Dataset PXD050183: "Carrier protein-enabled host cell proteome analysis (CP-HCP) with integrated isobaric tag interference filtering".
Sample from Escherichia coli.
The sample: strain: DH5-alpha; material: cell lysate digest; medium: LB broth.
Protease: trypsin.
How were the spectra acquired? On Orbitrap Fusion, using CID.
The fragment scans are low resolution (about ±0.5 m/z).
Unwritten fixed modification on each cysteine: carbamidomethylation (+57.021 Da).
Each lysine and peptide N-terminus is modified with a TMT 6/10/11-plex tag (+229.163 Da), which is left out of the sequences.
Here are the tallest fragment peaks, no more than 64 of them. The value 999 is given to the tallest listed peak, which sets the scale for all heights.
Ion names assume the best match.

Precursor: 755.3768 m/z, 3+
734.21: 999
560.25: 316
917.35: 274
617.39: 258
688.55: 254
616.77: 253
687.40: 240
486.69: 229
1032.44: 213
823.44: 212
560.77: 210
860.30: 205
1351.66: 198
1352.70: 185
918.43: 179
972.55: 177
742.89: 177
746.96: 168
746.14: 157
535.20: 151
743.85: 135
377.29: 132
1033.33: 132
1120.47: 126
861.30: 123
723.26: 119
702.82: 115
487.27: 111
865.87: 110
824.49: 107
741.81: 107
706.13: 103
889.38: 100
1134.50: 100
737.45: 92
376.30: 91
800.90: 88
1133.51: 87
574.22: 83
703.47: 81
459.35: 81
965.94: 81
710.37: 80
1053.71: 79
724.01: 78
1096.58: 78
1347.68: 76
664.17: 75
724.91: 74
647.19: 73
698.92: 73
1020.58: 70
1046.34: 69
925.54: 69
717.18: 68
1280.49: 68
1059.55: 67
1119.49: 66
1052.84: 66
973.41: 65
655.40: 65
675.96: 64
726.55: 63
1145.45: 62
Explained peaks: 535.20 is y4+ | 664.17 is y5+ +E | 860.30 is y7+ +PV | 917.35 is y8+ +G | 459.35 is y8++ | 1032.44 is y9+ +D | 1145.45 is y10+ +L | 972.55 is b7+ | 1119.49 is b8+ +F | 560.25 is b8++ | 616.77 is b9++ +L | 1347.68 is b10+ +D | 702.82 is b11++ +G | 800.90 is b13++ +PV | 865.87 is b14++ +E | 965.94 is b16++ +EA | 737.45 is y13-H2O++ | 487.27 is a3+ | 861.30 is y7+ isotope | 918.43 is y8+ isotope | 973.41 is b7+ isotope | 1033.33 is y9+ isotope
What it could be:
#1 LTAEEQAFLDGPVEEACR, 0.90
Mods: only the fixed ones
Elemental formula: C94[13C]4H155N24[15N]O34S
Monoisotopic mass: 2263.0994 Da
Precursor mass error: +4.1 ppm
Bonds covered: 8 of 17
From protein: Acyl-coenzyme A dehydrogenase (fadE, Q8X7R2)
Order not fixed by the main ion series: L1-A7, P12-V13, E15-A16, C17-R18